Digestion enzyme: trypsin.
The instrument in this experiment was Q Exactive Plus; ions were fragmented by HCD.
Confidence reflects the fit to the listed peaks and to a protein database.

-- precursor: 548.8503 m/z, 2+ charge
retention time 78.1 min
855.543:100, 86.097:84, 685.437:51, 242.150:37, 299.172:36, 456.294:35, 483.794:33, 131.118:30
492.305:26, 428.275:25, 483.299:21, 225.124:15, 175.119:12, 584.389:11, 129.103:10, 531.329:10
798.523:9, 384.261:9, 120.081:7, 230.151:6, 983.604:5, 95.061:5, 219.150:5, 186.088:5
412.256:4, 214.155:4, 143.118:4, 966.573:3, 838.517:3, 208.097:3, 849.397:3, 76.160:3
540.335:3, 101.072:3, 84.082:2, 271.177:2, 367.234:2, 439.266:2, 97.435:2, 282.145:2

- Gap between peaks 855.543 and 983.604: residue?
  Observed 128.061, residue mass 128.059, matched to glutamine (Q).

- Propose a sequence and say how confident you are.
  IQAVLQRLR
Assignment confidence: 0.85

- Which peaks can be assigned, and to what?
  86.097 is immonium L/I; 101.072 is immonium Q; 175.119 is y1; 214.155 is a2; 225.124 is b2-17; 242.150 is b2; 271.177 is y2-17; 412.256 is b4; 428.275 is y7(2+); 483.794 is y8-17(2+); 492.305 is y8(2+); 540.335 is prec-17(2+); 685.437 is y5; 838.517 is y7-17; 855.543 is y7; 966.573 is y8-17; 983.604 is y8

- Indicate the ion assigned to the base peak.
  m/z 855.543 is y7: the last 7 residues (AVLQRLR), charge 1+.

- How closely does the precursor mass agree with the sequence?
  Using the theoretical m/z of 548.8511, one obtains an error of -1.5 ppm.

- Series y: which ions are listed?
  y1, y5, y7 and y8.